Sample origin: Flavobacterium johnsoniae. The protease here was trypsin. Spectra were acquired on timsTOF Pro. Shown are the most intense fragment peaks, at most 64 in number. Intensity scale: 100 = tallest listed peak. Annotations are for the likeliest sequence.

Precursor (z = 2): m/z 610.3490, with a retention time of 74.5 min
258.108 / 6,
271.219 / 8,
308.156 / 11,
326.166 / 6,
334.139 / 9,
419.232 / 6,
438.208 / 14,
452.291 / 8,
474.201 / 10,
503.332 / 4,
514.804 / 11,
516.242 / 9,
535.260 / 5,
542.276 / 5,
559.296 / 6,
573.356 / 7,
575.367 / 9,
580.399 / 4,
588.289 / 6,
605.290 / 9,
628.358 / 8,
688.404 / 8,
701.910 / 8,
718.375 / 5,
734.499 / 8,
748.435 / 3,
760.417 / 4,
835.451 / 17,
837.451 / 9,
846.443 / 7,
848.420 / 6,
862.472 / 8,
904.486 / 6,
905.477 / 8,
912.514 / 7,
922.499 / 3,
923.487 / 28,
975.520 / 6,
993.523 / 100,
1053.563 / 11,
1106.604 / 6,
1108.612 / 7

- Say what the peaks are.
  573.356 -> y(5), 835.451 -> y(7) +FD, 993.523 -> y(9) +AS, 1106.604 -> y(10) +L, 718.375 -> b(7), 904.486 -> y(8)-H2O, 975.520 -> y(9)-H2O, 334.139 -> internal-FDA

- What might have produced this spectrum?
  LLASFDALIEK (0.99)

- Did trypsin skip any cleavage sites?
  No, none.

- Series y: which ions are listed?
  y5, y7, y9 and y10.

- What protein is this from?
  UvrABC system protein A (SAMN05444388_105175, A0A1M7BNG6), residues 862 to 872 (other genes whose proteins hold it: 1).